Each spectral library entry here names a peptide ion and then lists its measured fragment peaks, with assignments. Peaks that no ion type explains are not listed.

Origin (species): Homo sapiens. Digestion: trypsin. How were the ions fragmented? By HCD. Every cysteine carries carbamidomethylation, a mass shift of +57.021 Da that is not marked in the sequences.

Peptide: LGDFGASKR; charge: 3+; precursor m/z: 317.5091
120.082 -> 100.0 (Imm-F)
143.119 -> 3.0 (a2+)
145.062 -> 6.7 (int GD-CO)
171.114 -> 2.9 (b2+)
173.057 -> 5.2 (int GD)
175.120 -> 18.0 (y1+)
205.099 -> 6.3 (int FG)
216.137 -> 2.0 (int SK)
259.657 -> 10.9 (y5++)
303.217 -> 3.0 (y2+)
320.127 -> 2.9 (int GDF)
333.192 -> 32.0 (y6++)
390.249 -> 14.2 (y3+)
390.706 -> 7.7 (y7++)
410.211 -> 3.8 (y8-H2O++)
419.212 -> 18.4 (y8++)
461.286 -> 18.3 (y4+)
501.280 -> 3.6 (y5-NH3+)
518.308 -> 68.8 (y5+)
665.377 -> 16.9 (y6+)
Confidence in the match: very high